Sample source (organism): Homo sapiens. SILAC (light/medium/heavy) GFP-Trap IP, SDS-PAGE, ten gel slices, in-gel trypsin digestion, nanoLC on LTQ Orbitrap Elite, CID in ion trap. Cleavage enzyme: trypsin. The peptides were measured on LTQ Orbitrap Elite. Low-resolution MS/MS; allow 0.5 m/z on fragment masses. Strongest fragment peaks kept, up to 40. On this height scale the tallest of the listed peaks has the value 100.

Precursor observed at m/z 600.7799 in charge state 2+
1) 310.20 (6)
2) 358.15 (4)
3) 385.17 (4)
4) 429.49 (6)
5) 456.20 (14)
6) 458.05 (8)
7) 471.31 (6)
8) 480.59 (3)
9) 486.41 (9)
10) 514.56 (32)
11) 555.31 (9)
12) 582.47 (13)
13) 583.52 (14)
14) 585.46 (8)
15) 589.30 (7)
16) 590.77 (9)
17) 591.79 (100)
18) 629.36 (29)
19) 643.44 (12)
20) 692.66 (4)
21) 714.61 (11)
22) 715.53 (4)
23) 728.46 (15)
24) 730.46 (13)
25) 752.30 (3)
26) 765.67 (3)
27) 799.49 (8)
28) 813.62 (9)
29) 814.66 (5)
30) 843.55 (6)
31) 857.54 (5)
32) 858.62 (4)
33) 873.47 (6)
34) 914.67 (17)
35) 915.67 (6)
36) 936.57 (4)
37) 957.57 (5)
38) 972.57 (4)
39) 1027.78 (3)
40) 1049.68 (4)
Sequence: QDSAAVGFDYK - 90%
Monoisotopic mass: 1199.5459 Da
Cleavages seen: 4 of 10
Precursor neutral mass: 1199.545 Da
Stretches of unproven order: Q1-D2, S3-A4, V6-D9, Y10-K11
Marked peaks:
310.20: y(2)
728.46: y(6)
799.49: y(7)
957.57: y(9)
385.17: b(4)-NH3
456.20: b(5)-NH3
873.47: b(9)-H2O
555.31: b(6)-NH3 or y(4)-NH3
629.36: y(5) or b(7)
591.79: precursor-H2O^2